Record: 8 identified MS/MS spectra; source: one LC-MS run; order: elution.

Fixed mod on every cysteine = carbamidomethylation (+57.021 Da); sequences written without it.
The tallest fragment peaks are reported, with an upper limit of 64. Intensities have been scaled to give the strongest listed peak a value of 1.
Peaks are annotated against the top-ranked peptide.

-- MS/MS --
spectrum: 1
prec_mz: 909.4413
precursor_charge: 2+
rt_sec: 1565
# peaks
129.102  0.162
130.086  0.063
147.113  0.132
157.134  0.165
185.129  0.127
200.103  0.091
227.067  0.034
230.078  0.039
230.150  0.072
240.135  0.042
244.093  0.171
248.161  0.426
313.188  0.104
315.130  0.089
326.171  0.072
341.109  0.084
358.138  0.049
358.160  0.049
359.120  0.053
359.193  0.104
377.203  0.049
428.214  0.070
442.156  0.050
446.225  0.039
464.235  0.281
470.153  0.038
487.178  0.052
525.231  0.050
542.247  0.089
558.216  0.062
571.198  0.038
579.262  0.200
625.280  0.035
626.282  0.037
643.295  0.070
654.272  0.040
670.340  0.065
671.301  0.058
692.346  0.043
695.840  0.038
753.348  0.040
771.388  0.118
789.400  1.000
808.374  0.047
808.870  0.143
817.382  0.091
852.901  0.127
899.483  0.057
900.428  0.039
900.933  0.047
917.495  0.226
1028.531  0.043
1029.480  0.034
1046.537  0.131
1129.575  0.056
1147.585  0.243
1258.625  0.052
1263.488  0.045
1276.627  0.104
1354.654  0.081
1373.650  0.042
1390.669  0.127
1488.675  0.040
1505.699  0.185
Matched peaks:
147.11 y1
248.16 y2
377.20 y3
464.24 y4
579.26 y5
692.35 y6
789.40 y7
917.50 y8
1046.54 y9
1147.59 y10
1276.63 y11
1390.67 y12
695.84 y12^2+
1505.70 y13
753.35 y13^2+
817.38 y14^2+
852.90 y15^2+
185.13 b2
313.19 b3
428.21 b4
671.30 b6
1029.48 b9
1354.65 b12
129.10 y1-H2O
130.09 y1-NH3
230.15 y2-H2O
359.19 y3-H2O
446.23 y4-H2O
771.39 y7-H2O
899.48 y8-H2O
1028.53 y9-H2O
1129.58 y10-H2O
1258.63 y11-H2O
1373.65 y12-NH3
1488.68 y13-NH3
808.37 y14-H2O^2+
808.87 y14-NH3^2+
525.23 b5-NH3
654.27 b6-NH3
157.13 a2
900.93 precursor-NH3^2+
200.10 AQ internal
230.08 DN internal
244.09 QD internal
315.13 AQD internal
326.17 PID internal
341.11 DNE-H2O internal
358.14 QDN internal
359.12 DNE internal
487.18 QDNE internal
542.25 PIDSE internal
643.30 PIDSET internal
Sequence: IAQDNETEKPIDSETK 99%

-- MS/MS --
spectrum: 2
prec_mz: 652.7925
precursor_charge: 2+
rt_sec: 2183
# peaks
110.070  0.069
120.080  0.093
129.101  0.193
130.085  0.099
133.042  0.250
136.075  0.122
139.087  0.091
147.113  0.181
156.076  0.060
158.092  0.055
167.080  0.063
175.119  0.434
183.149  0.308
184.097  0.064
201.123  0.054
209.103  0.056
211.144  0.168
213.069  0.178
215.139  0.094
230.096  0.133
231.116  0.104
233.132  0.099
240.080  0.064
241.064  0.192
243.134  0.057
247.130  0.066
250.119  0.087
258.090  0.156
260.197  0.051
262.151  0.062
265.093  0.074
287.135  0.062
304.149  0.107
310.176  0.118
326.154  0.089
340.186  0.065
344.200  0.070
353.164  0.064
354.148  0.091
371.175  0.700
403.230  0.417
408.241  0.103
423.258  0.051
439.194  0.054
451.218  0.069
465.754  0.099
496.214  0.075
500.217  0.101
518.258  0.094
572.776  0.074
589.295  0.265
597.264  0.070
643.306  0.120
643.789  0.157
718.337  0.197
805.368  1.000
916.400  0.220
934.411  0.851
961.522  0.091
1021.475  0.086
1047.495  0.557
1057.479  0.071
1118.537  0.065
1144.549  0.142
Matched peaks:
175.12 y1
403.23 y3
518.26 y4
589.30 y5
718.34 y6
805.37 y7
934.41 y8
1047.50 y9
1144.55 y10
572.78 y10^2+
258.09 b2
371.18 b3
500.22 b4
158.09 y1-NH3
287.14 y2-NH3
916.40 y8-H2O
240.08 b2-H2O
353.16 b3-H2O
133.04 a1
230.10 a2
643.79 precursor-H2O^2+
183.15 PL-CO internal
211.14 PL internal
215.14 LE-CO internal
243.13 LE internal
340.19 PLE internal
Sequence: CPLESEADVER 99%

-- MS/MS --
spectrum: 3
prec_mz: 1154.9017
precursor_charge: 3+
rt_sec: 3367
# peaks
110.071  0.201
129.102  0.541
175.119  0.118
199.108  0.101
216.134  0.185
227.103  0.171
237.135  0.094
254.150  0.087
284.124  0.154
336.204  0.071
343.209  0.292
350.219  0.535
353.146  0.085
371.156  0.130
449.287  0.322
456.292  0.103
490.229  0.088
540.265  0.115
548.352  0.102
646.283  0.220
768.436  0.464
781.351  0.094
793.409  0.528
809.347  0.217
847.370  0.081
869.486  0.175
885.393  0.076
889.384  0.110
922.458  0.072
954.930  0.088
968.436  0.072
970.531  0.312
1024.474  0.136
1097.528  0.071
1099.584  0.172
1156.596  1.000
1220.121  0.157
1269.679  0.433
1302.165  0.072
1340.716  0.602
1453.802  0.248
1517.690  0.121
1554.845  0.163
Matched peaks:
175.12 y1
343.21 y3
456.29 y4
768.44 y7
869.49 y8
970.53 y9
1099.58 y10
1156.60 y11
1269.68 y12
1340.72 y13
1453.80 y14
1554.85 y15
1220.12 y23^2+
216.13 b2
1024.47 b9
954.93 b17^2+
199.11 b2-NH3
781.35 b14-H2O^2+
227.10 PE internal
284.12 PEG internal
371.16 PEGS internal
646.28 PEGSFQ internal
110.07 H immonium
Sequence: SKPEGSFQYPASYHSNQTLALGETTPSQLPAR 90%

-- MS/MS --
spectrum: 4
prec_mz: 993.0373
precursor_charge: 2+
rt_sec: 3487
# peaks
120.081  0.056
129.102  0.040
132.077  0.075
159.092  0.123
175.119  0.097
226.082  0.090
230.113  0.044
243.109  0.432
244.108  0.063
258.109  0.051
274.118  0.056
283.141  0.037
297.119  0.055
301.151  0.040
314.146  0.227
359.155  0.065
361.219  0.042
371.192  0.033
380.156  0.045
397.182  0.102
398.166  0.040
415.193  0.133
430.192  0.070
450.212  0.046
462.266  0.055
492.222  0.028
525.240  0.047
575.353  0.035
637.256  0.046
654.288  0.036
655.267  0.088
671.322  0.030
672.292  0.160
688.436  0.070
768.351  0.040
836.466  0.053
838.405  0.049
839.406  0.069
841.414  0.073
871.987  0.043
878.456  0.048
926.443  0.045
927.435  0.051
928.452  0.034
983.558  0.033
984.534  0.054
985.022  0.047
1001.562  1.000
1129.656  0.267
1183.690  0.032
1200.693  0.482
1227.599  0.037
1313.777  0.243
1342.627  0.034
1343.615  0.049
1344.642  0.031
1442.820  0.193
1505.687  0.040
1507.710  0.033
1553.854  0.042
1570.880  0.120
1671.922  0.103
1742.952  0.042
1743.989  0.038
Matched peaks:
175.12 y1
361.22 y3
462.27 y4
575.35 y5
688.44 y6
1001.56 y9
1129.66 y10
1200.69 y11
1313.78 y12
1442.82 y13
1570.88 y14
1671.92 y15
836.47 y15^2+
1742.95 y16
871.99 y16^2+
243.11 b2
314.15 b3
415.19 b4
672.29 b6
983.56 y9-H2O
1553.85 y14-NH3
226.08 b2-NH3
297.12 b3-NH3
397.18 b4-H2O
398.17 b4-NH3
525.24 b5-H2O
654.29 b6-H2O
655.27 b6-NH3
768.35 b7-NH3
838.41 b8-H2O
230.11 TQ internal
258.11 QE internal
283.14 QAT-H2O internal
301.15 QAT internal
359.16 TQE internal
371.19 QEI internal
430.19 ATQE internal
Sequence: NQATQEIAKPSELLTSVR 99%

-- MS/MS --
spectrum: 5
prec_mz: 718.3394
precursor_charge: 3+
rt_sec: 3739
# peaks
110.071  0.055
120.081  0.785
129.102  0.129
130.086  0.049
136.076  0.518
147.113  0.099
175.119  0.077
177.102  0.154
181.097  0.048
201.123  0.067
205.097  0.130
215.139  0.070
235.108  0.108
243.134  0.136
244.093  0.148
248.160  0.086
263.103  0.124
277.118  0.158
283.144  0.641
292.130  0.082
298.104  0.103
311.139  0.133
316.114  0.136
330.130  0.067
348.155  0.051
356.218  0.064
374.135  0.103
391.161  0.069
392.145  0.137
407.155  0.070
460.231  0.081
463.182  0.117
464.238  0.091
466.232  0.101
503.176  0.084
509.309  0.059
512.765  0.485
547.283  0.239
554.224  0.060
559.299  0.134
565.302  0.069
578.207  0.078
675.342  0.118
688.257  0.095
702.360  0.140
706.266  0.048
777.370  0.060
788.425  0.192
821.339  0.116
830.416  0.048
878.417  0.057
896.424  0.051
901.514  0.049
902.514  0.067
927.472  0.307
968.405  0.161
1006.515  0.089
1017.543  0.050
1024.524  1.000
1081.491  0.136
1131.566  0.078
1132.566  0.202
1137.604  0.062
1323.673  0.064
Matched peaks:
147.11 y1
248.16 y2
466.23 y4
565.30 y5
702.36 y6
830.42 y7
927.47 y8
464.24 y8^2+
1024.52 y9
512.77 y9^2+
1137.60 y10
1323.67 y12
311.14 b2
554.22 b4
129.10 y1-H2O
130.09 y1-NH3
181.10 y3-H2O^2+
1006.52 y9-H2O
283.14 a2
235.11 DF-CO internal
244.09 QD internal
263.10 DF internal
277.12 FE internal
292.13 YQ internal
298.10 EAD-H2O internal
316.11 EAD internal
348.16 FEA internal
374.14 DFE-H2O internal
391.16 QDF internal
392.15 DFE internal
407.16 YQD internal
460.23 PPQH internal
463.18 DFEA internal
559.30 PPQHV internal
110.07 H immonium
120.08 F immonium
136.08 Y immonium
Sequence: FYQDFEADIPPQHVSMTK 99%

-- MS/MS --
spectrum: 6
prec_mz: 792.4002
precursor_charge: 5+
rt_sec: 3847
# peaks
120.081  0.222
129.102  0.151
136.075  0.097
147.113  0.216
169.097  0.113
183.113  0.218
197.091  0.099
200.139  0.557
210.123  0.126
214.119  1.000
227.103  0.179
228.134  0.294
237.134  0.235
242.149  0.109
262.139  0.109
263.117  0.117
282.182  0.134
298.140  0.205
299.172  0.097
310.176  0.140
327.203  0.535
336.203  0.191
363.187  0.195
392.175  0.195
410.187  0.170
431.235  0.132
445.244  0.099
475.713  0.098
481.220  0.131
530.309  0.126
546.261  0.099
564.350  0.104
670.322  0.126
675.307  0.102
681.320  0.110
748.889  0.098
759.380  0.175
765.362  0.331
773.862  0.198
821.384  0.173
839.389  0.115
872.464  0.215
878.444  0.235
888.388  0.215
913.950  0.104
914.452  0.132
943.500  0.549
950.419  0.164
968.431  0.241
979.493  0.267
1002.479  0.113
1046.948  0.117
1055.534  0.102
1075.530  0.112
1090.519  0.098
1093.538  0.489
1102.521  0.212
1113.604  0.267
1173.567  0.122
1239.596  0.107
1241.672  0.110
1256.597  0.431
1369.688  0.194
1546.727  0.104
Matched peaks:
147.11 y1
262.14 y2
363.19 y3
765.36 y7
878.44 y8
979.49 y9
1093.54 y10
1256.60 y11
1369.69 y12
129.10 y1-H2O
1075.53 y10-H2O
670.32 b7-H2O
327.20 VNL internal
445.24 SILM internal
120.08 F immonium
136.08 Y immonium
Sequence: [+42.0106]-GSSILMGIFSNADLKLQDEWKVNLYNTLDSSITDK 85%

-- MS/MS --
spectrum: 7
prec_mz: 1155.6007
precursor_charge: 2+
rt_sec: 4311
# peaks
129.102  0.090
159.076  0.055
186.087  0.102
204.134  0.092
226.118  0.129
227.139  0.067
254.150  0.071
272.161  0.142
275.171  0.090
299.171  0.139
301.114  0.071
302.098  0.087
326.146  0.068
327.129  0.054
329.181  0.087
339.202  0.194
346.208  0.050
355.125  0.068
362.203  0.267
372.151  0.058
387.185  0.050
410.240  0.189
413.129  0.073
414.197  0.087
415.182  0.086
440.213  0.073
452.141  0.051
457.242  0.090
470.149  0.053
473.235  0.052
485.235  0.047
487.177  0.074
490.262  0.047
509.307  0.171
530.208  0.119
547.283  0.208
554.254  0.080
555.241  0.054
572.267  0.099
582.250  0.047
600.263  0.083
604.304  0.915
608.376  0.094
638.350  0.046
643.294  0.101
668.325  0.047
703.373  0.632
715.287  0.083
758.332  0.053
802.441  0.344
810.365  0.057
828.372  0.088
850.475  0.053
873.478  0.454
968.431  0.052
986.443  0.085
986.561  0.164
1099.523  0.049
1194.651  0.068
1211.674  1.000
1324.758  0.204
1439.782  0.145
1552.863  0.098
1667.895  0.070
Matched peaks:
204.13 y2
275.17 y3
362.20 y4
490.26 y5
547.28 y6
604.30 y7
703.37 y8
802.44 y9
873.48 y10
986.56 y11
1211.67 y13
1324.76 y14
1439.78 y15
1552.86 y16
1667.90 y17
159.08 b2
272.16 b3
329.18 b4
457.24 b5
572.27 b6
758.33 b8
986.44 b10
1099.52 b11
129.10 y1-H2O
473.24 y5-NH3
1194.65 y13-NH3
254.15 b3-H2O
440.21 b5-NH3
554.25 b6-H2O
555.24 b6-NH3
968.43 b10-H2O
186.09 GQ internal
226.12 PQ internal
299.17 IGQ internal
301.11 GQN[+0.9840] internal
302.10 N[+0.9840]AD internal
339.20 LPQ internal
372.15 GQN[+0.9840]A internal
410.24 PQIA internal
414.20 IGQN[+0.9840] internal
415.18 N[+0.9840]ADL internal
509.31 PQIAV internal
608.38 PQIAVV internal
Sequence: SAIGQN[+0.9840]ADLDLPQIAVVGGQSAGK 85%; SAIGQ[+0.9840]NADLDLPQIAVVGGQSAGK 10%
Too few site-determining ions to place the modification firmly.

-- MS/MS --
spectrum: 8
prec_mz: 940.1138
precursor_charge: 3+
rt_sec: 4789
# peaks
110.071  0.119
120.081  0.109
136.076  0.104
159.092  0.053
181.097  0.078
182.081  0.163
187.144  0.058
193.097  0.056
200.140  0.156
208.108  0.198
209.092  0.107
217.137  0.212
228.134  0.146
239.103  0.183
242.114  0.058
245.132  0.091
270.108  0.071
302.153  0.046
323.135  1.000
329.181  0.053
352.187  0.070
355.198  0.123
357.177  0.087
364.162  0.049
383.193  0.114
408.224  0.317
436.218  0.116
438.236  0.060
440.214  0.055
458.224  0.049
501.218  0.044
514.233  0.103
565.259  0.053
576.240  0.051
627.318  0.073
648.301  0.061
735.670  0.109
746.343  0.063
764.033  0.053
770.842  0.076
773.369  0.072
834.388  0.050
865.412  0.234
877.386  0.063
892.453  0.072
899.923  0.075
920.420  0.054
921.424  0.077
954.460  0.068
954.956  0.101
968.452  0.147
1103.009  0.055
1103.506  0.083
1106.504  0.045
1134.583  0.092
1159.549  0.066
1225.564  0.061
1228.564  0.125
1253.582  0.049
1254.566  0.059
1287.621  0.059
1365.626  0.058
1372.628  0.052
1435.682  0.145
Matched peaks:
182.08 y1
239.10 y2
352.19 y3
865.41 y8
1228.56 y11
1365.63 y12
208.11 b2-H2O
209.09 b2-NH3
323.14 b3-NH3
436.22 b4-NH3
565.26 b5-NH3
892.45 b8-H2O
1134.58 b10-H2O
1435.68 b12-H2O
899.92 b15-H2O^2+
968.45 b16-H2O^2+
1103.01 b19-H2O^2+
1159.55 b20-H2O^2+
1225.56 b21-NH3^2+
200.14 NL-CO internal
217.14 IM-CO internal
228.13 NL internal
245.13 IM internal
270.11 PN[+0.9840]G internal
302.15 GIM internal
329.18 TIN internal
357.18 NLE internal
364.16 HPE internal
383.19 PN[+0.9840]GI internal
458.22 NLET internal
501.22 HPEH internal
514.23 PN[+0.9840]GIM internal
576.24 PEHPN[+0.9840] internal
627.32 PN[+0.9840]GIMI internal
110.07 H immonium
136.08 Y immonium
159.09 W immonium
1103.51 b19-H2O^2+ isotope
Sequence: QPNLETINLEWDHPEHPN[+0.9840]GIMIGY 90%

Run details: Taxonomy: Homo sapiens. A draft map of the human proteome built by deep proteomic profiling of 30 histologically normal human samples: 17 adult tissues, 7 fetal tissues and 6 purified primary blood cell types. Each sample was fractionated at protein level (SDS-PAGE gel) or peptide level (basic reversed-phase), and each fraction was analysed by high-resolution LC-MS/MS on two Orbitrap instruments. Experimental condition: clinical group: histologically normal; time: adult; material: frontal cortex; extract: basic reversed-phase peptide fractionation; method: basic reversed-phase fractionation, LTQ Orbitrap Elite; fraction: 10. Which fragmentation method? HCD.